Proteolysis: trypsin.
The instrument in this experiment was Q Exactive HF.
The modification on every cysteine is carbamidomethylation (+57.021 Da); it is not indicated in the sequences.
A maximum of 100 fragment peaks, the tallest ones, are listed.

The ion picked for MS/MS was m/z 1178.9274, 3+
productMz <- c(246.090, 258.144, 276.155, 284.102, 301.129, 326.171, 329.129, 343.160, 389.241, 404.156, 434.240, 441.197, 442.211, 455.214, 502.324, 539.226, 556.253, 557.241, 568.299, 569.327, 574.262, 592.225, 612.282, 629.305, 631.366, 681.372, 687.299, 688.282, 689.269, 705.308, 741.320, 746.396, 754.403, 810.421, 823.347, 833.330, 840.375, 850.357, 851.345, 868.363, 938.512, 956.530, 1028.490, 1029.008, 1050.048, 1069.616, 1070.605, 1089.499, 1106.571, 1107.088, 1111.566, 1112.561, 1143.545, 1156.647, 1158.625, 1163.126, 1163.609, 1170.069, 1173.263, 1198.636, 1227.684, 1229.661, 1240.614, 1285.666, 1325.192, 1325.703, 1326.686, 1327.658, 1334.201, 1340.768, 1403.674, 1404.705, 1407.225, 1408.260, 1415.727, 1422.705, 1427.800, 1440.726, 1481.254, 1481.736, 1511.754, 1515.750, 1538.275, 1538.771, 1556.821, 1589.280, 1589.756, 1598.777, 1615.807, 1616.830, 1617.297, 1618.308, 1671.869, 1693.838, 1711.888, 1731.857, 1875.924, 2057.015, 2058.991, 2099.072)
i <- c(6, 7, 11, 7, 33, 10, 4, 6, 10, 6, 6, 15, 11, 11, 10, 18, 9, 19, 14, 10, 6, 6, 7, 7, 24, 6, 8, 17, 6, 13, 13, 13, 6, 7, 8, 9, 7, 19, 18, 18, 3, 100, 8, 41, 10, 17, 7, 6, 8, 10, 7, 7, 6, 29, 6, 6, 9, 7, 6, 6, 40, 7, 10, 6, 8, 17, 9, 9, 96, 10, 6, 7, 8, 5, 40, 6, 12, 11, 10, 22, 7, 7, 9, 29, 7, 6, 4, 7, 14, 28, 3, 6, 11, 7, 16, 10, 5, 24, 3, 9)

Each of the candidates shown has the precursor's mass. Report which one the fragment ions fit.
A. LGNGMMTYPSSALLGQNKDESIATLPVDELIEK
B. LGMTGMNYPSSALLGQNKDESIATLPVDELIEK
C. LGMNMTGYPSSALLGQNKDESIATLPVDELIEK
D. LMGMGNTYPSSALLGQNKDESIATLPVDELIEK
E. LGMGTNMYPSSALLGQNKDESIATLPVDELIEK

The peptide is LGMGTNMYPSSALLGQNKDESIATLPVDELIEK (E). b and y ion matches: 22 for A, 24 for B, 23 for C, 23 for D and 26 for E.

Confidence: high, 99%
Fragment matches:
  246.090 internal NM
  258.144 y2-H2O
  276.155 y2
  343.160 internal PSSA
  389.241 y3
  404.156 internal MGTN
  441.197 internal PVDE
  442.211 b5-H2O
  502.324 y4
  556.253 b6-H2O
  557.241 b6-NH3
  569.327 internal PSSALL
  574.262 b6
  631.366 y5
  687.299 b7-H2O
  688.282 b7-NH3
  705.308 b7
  746.396 y6
  840.375 a8
  850.357 b8-H2O
  851.345 b8-NH3
  868.363 b8
  1050.048 y19(2+)
  1089.499 b21-NH3(2+)
  1106.571 y20(2+)
  1156.647 y10
  1163.126 y21(2+)
  1173.263 p-NH3(3+)
  1198.636 y22(2+)
  1227.684 y11
  1240.614 b24(2+)
  1285.666 y24(2+)
  1325.192 y25-H2O(2+)
  1325.703 y25-NH3(2+)
  1334.201 y25(2+)
  1340.768 y12
  1407.225 y26-NH3(2+)
  1415.727 y26(2+)
  1427.800 y13
  1481.254 y27(2+)
  1538.275 y28(2+)
  1538.771 y28(2+) iso1
  1556.821 y14
  1617.297 y30(2+)
  1671.869 y15
  2099.072 y19